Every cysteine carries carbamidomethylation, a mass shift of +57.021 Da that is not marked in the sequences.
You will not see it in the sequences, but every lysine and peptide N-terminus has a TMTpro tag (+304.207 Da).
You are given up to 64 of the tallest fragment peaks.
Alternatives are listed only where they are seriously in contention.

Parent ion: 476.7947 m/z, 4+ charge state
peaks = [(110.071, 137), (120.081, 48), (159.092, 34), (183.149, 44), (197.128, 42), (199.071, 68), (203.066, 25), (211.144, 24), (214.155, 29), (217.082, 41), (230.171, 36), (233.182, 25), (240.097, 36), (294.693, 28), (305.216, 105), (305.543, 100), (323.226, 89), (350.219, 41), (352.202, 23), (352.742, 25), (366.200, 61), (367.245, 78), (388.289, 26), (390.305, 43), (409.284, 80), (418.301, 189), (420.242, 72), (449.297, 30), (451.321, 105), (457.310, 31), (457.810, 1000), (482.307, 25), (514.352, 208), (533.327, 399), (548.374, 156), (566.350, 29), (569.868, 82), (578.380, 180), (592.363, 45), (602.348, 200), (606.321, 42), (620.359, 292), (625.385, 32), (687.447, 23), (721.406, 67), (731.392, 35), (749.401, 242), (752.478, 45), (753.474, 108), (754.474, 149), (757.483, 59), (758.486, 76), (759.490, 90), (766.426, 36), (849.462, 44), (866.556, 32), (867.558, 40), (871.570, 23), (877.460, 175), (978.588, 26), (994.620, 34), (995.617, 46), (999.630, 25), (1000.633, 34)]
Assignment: LDSEQLPLRPK
How sure: 90%
Mods: only the fixed ones
Elemental formula: C73[13C]14H148N18[15N]4O24
Precursor mass error: +5.7 ppm
Explained intensity: 71%
Bond coverage: 10 of 10
Species: Homo sapiens
Residues whose order the peaks leave open: none
Annotation:
- int LP-CO, 183.149
- int SE-H2O, 199.071
- int DS, 203.066
- int LP, 211.144
- int SE, 217.082
- whole tag, 305.216
- y5^3, 305.543
- y3^2, 352.742
- int PLR, 367.245
- a1, 390.305
- y4^2, 409.284
- b1, 418.301
- y5-NH3^2, 449.297
- y1, 451.321
- y5^2, 457.810
- y6^2, 514.352
- b2, 533.327
- y2, 548.374
- y7-NH3^2, 569.868
- y7^2, 578.380
- a3, 592.363
- b3-H2O, 602.348
- b3, 620.359
- y3-NH3, 687.447
- a4, 721.406
- b4-H2O, 731.392
- b4, 749.401
- a5, 849.462
- b5, 877.460

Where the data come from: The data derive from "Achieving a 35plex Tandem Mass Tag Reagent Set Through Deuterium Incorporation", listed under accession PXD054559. The sample originates from Homo sapiens. Digestion enzyme: trypsin. MS2 fragmentation method: HCD.